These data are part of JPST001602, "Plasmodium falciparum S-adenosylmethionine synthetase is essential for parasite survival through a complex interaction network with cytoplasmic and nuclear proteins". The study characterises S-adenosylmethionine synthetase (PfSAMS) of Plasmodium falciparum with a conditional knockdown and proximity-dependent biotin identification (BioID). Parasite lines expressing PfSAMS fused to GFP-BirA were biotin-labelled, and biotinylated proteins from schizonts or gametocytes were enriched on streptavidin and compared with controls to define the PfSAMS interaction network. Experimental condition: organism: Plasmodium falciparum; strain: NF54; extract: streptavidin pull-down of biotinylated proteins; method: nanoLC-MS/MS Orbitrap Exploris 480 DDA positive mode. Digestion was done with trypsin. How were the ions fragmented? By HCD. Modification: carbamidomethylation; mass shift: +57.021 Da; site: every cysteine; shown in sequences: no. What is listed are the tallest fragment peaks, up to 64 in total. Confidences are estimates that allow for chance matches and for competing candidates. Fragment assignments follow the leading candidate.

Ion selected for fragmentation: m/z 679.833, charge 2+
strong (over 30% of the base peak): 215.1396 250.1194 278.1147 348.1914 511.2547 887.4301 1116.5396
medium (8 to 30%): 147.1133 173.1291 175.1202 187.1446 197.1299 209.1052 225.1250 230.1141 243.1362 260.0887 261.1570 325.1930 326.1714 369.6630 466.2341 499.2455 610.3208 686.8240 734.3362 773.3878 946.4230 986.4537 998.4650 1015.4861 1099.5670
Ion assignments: 147.1133 -> y1 | 215.1396 -> a2 | 225.1250 -> b2-H2O | 230.1141 -> int. TQ | 243.1362 -> b2 | 250.1194 -> int. NY-CO | 261.1570 -> y2 | 278.1147 -> int. NY | 326.1714 -> b3-H2O | 348.1914 -> y3 | 499.2455 -> y8-H2O++ | 511.2547 -> y4 | 610.3208 -> y5 | 773.3878 -> y6 | 887.4301 -> y7 | 998.4650 -> y8-NH3 | 1015.4861 -> y8 | 1116.5396 -> y9
Ranking:
1. ELTQNYVYSNK (0.99)
Modified residues: none
Molecular formula: C60H91N15O21
Matched intensity: 74%
Backbone bonds with an ion: 9 of 10
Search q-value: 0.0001